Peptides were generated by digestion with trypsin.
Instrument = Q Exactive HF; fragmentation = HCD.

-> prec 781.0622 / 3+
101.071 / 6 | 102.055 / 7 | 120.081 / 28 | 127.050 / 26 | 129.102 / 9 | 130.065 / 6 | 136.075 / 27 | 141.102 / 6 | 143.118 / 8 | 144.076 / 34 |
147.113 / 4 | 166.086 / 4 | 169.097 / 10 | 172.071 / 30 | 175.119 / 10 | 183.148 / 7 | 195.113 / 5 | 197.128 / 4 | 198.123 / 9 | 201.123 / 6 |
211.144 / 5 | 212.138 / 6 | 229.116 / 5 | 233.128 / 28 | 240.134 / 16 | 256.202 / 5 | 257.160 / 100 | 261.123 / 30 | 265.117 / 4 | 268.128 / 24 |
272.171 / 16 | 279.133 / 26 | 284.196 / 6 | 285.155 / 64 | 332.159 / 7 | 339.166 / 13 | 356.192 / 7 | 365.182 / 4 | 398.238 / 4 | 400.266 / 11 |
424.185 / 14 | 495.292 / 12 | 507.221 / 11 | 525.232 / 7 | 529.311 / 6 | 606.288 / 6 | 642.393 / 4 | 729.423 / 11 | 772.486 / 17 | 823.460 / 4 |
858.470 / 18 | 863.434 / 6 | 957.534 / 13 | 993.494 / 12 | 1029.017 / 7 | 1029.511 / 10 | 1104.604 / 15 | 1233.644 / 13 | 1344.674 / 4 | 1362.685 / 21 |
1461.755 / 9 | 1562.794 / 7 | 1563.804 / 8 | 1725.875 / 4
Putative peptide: [Carbamidomethyl]-NLAPYYTVEEFVESLEKPR
Confidence: probable, 85%
PTMs: carbamidomethylation on the N-terminus | Calculated mass: 2340.1638 Da | Precursor error: +0.4 ppm | Matched intensity: 76% | Bond coverage: 17 of 18 | Residues the ladder does not order: P4-Y5
Fragment matches: 102.055: imm E; 120.081: imm F; 136.075: imm Y; 141.102: internal AP-CO; 144.076: a1; 169.097: internal AP; 172.071: b1; 175.119: y1; 201.123: internal TV; 229.116: internal VE; 233.128: internal PY-CO; 257.160: a2; 261.123: internal PY; 265.117: internal YT; 268.128: b2-NH3; 272.171: y2; 285.155: b2; 332.159: internal APY; 339.166: b3-NH3; 356.192: b3; 400.266: y3; 424.185: internal PYY; 525.232: internal PYYT; 529.311: y4; 642.393: y5; 729.423: y6; 858.470: y7; 863.434: y14 2+; 957.534: y8; 993.494: y16 2+; 1029.017: y17 2+; 1029.511: y17 2+ isotope; 1104.604: y9; 1233.644: y10; 1344.674: y11-H2O; 1362.685: y11; 1461.755: y12; 1562.794: y13; 1563.804: y13 isotope; 1725.875: y14